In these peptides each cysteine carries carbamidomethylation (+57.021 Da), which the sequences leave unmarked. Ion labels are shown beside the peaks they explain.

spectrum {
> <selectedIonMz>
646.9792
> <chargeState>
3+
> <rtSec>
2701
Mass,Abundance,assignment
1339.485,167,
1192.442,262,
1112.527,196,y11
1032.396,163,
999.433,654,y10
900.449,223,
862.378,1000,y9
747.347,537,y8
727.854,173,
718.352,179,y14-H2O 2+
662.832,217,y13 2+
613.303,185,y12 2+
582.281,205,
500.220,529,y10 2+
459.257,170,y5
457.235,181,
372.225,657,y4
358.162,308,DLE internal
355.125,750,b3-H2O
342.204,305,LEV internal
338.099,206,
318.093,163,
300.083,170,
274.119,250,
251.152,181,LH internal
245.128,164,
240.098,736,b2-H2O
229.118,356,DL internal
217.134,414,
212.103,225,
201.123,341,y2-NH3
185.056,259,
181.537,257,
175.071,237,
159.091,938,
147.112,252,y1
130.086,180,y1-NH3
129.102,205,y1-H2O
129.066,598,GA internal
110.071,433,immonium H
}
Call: EQDLEVLLHN[Deamidated]GACSPGAK [0.99]
Mods: deamidation on N10
Calculated monoisotopic mass: 1937.9153 Da
Error: +0.2 ppm
Share of listed intensity explained: 66%
Bond coverage: 9 of 17
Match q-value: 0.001
Protein's organism: Mus musculus
Observed mass: 1937.916 Da
Stretches of unproven order: E1-E5, G11-C13, P15-A17

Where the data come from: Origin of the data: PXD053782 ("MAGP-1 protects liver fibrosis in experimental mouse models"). The origin of the sample is Mus musculus. The peptides result from digestion with trypsin. Acquisition details: instrument LTQ Orbitrap Elite, fragmentation HCD.